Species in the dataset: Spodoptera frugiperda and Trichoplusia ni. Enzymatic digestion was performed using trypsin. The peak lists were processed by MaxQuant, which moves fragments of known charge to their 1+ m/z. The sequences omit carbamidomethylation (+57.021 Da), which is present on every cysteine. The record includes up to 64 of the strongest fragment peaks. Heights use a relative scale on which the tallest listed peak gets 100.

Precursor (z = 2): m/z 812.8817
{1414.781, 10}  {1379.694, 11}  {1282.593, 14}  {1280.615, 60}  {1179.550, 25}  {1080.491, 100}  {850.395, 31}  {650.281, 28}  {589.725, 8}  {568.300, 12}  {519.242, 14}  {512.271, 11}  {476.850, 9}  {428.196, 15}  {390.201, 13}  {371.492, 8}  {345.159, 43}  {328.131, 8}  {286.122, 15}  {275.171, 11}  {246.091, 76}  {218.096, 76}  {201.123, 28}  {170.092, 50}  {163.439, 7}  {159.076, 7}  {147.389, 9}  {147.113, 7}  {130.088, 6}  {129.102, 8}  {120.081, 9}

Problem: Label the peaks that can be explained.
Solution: y(9) 1080.49, a(2) 218.10, b(2) 246.09, y(11) 1280.62, b(3) 345.16, y(7) 850.40, y(5) 650.28, internal VT 201.12, y(10) 1179.55, b(4)-H2O 428.20, y(4) 519.24, y(3) 390.20, y(2) 275.17, y(1)-H2O 129.10, b(3)-NH3 328.13, y(1) 147.11, y(1)-NH3 130.09

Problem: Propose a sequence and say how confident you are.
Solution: NMVTVTESIMEDQK, secure, 99%

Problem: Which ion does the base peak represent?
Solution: m/z 1080.491 is due to y(9), that is, the last 9 residues (TESIMEDQK), charge 1+.